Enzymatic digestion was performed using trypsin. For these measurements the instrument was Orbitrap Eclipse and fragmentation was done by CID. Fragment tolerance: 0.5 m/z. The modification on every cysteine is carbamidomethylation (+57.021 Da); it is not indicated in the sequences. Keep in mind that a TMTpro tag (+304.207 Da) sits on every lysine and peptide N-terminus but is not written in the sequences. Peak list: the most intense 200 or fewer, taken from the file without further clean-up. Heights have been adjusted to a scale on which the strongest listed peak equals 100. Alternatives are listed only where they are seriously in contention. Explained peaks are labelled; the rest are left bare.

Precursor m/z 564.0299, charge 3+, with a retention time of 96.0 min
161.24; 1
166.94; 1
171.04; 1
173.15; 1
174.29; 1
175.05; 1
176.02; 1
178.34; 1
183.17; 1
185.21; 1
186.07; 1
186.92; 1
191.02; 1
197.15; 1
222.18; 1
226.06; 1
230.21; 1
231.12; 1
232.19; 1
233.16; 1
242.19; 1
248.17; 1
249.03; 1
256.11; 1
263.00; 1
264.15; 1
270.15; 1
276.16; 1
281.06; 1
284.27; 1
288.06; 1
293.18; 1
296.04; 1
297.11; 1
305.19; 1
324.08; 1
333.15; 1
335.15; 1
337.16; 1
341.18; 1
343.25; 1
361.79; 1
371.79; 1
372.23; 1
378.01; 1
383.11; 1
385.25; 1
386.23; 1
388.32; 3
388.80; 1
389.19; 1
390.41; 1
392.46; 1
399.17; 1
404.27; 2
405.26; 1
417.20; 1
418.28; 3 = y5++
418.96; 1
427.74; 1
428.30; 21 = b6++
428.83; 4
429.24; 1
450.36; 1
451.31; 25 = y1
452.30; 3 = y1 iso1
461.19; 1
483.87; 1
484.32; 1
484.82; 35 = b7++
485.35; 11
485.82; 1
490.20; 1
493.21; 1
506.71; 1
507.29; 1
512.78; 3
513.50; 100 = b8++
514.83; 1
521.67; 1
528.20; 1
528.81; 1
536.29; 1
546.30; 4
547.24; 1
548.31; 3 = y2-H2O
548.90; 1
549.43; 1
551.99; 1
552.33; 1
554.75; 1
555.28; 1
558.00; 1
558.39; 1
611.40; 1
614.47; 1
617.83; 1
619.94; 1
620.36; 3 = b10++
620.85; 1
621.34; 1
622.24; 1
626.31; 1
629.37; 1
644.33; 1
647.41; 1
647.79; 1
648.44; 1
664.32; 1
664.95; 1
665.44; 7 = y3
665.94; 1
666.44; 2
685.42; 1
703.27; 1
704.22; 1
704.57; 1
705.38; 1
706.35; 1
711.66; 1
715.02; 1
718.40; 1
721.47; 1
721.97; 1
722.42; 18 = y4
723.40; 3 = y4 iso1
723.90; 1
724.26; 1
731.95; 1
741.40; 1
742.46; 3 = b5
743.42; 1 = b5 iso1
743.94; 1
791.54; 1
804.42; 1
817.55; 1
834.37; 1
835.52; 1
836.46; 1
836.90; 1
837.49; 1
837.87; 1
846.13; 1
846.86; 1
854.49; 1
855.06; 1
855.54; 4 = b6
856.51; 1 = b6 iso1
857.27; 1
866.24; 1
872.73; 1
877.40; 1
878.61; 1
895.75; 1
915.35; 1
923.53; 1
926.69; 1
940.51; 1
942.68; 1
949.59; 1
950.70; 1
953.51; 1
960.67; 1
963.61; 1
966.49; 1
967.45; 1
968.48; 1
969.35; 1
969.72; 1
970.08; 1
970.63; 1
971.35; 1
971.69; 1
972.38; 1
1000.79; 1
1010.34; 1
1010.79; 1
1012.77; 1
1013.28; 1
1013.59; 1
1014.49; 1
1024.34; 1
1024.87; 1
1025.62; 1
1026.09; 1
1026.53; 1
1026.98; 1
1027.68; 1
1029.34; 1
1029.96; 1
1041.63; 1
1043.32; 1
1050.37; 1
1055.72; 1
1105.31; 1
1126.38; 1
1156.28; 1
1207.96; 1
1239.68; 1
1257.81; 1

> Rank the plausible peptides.
VPLAGLLGVDK
How sure: confident